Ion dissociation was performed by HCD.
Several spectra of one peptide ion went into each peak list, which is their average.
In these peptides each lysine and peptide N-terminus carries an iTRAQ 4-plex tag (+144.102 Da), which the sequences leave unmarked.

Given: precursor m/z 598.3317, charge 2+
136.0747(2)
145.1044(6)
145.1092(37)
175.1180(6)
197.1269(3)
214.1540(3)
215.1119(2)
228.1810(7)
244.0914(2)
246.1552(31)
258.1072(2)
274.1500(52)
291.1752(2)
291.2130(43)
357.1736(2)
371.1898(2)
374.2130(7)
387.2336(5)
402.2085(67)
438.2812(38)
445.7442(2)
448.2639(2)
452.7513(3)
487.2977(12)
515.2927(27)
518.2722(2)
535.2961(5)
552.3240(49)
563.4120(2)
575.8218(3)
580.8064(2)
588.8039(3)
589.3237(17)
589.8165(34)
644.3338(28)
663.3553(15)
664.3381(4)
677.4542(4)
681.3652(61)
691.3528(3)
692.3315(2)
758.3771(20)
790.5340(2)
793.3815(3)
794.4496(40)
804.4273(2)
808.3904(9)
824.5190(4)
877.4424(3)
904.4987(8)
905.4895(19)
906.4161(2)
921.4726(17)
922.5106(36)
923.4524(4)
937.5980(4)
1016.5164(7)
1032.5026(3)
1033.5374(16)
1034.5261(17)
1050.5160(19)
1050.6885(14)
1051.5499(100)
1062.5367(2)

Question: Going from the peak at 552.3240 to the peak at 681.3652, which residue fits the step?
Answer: It works out to 129.0412, which fits glutamate (E) (residue mass 129.0426).

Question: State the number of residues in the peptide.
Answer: 7 amino acid residues.

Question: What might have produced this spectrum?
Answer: EQIENFK [99%]

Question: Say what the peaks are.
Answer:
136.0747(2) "?"
145.1044(6) "?"
145.1092(37) "whole tag"
175.1180(6) "?"
197.1269(3) "?"
214.1540(3) "?"
215.1119(2) "?"
228.1810(7) "?"
244.0914(2) "int(EN)"
246.1552(31) "a1"
258.1072(2) "?"
274.1500(52) "b1"
291.1752(2) "?"
291.2130(43) "y1"
357.1736(2) "int(IEN)"
371.1898(2) "int(QIE)"
374.2130(7) "a2"
387.2336(5) "?"
402.2085(67) "b2"
438.2812(38) "y2"
445.7442(2) "?"
448.2639(2) "?"
452.7513(3) "y6-H2O^2"
487.2977(12) "a3"
515.2927(27) "b3"
518.2722(2) "?"
535.2961(5) "y3-NH3"
552.3240(49) "y3"
563.4120(2) "?"
575.8218(3) "?"
580.8064(2) "?"
588.8039(3) "?"
589.3237(17) "prec-H2O^2"
589.8165(34) "prec-NH3^2"
644.3338(28) "b4"
663.3553(15) "y4-H2O"
664.3381(4) "y4-NH3"
677.4542(4) "?"
681.3652(61) "y4"
691.3528(3) "?"
692.3315(2) "?"
758.3771(20) "b5"
790.5340(2) "?"
793.3815(3) "?"
794.4496(40) "y5"
804.4273(2) "?"
808.3904(9) "?"
824.5190(4) "?"
877.4424(3) "?"
904.4987(8) "y6-H2O"
905.4895(19) "?"
906.4161(2) "?"
921.4726(17) "?"
922.5106(36) "y6"
923.4524(4) "?"
937.5980(4) "?"
1016.5164(7) "?"
1032.5026(3) "?"
1033.5374(16) "?"
1034.5261(17) "?"
1050.5160(19) "?"
1050.6885(14) "?"
1051.5499(100) "?"
1062.5367(2) "?"

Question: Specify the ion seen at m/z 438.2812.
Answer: You are looking at y2 at m/z 438.2812, which corresponds to the last 2 residues (FK), charge 1+.